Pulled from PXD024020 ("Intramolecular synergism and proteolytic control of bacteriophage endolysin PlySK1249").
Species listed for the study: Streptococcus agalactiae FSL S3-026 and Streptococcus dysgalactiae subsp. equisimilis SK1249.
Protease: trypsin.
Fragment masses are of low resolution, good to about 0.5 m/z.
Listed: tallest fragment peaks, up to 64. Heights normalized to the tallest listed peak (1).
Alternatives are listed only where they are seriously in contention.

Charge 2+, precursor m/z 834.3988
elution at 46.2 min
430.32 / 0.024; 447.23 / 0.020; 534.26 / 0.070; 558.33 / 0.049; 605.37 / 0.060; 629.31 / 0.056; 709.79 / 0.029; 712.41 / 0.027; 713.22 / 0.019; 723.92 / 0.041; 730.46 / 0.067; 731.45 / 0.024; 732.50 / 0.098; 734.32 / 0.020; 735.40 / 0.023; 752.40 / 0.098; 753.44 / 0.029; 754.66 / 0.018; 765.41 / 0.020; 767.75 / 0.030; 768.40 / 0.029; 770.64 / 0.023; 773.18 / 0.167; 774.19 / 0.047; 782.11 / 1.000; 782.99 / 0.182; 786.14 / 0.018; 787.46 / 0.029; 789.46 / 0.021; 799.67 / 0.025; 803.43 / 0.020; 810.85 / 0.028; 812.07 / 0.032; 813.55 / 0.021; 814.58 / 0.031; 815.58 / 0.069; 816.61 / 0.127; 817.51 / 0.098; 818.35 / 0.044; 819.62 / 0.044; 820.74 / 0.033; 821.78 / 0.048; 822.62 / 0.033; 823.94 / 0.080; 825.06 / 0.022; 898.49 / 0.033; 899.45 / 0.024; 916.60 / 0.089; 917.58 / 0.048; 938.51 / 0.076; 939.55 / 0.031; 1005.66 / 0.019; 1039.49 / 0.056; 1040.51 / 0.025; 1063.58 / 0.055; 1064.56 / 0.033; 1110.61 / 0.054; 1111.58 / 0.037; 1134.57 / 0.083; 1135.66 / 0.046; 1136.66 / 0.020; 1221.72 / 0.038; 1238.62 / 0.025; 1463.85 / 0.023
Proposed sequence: VTSAAQATGEFASNQVS
Probability correct: 0.99
Other possibilities: -
Modifications: none
Formula: C69H110N20O28
Precursor error: +1.9 ppm
Bond coverage: 10 of 16
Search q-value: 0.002
Protein match: Stress response regulator gls24 homolog (BM110_ORF1204, I7ISQ2)
Position in protein: 141-157
Organism: Streptococcus agalactiae
Order not shown by the fragments: V1-A5, N14-Q15, V16-S17
What each peak is:
430.32 / 0.024 b(5); 447.23 / 0.020 y(4); 534.26 / 0.070 y(5); 558.33 / 0.049 b(6); 605.37 / 0.060 y(6); 629.31 / 0.056 b(7); 709.79 / 0.029 ?; 712.41 / 0.027 b(8)-H2O; 713.22 / 0.019 ?; 723.92 / 0.041 ?; 730.46 / 0.067 b(8); 731.45 / 0.024 b(8) isotope; 732.50 / 0.098 ?; 734.32 / 0.020 y(7)-H2O; 735.40 / 0.023 y(7)-NH3; 752.40 / 0.098 y(7); 753.44 / 0.029 y(7) isotope; 754.66 / 0.018 ?; 765.41 / 0.020 ?; 767.75 / 0.030 ?; 768.40 / 0.029 ?; 770.64 / 0.023 ?; 773.18 / 0.167 ?; 774.19 / 0.047 ?; 782.11 / 1.000 ?; 782.99 / 0.182 ?; 786.14 / 0.018 ?; 787.46 / 0.029 b(9); 789.46 / 0.021 ?; 799.67 / 0.025 ?; 803.43 / 0.020 ?; 810.85 / 0.028 ?; 812.07 / 0.032 ?; 813.55 / 0.021 ?; 814.58 / 0.031 ?; 815.58 / 0.069 ?; 816.61 / 0.127 ?; 817.51 / 0.098 ?; 818.35 / 0.044 ?; 819.62 / 0.044 ?; 820.74 / 0.033 ?; 821.78 / 0.048 ?; 822.62 / 0.033 ?; 823.94 / 0.080 ?; 825.06 / 0.022 ?; 898.49 / 0.033 b(10)-H2O; 899.45 / 0.024 ?; 916.60 / 0.089 b(10); 917.58 / 0.048 b(10) isotope; 938.51 / 0.076 y(9); 939.55 / 0.031 y(9) isotope; 1005.66 / 0.019 ?; 1039.49 / 0.056 y(10); 1040.51 / 0.025 y(10) isotope; 1063.58 / 0.055 b(11); 1064.56 / 0.033 b(11) isotope; 1110.61 / 0.054 y(11); 1111.58 / 0.037 y(11) isotope; 1134.57 / 0.083 b(12); 1135.66 / 0.046 b(12) isotope; 1136.66 / 0.020 ?; 1221.72 / 0.038 b(13); 1238.62 / 0.025 y(12); 1463.85 / 0.023 b(15)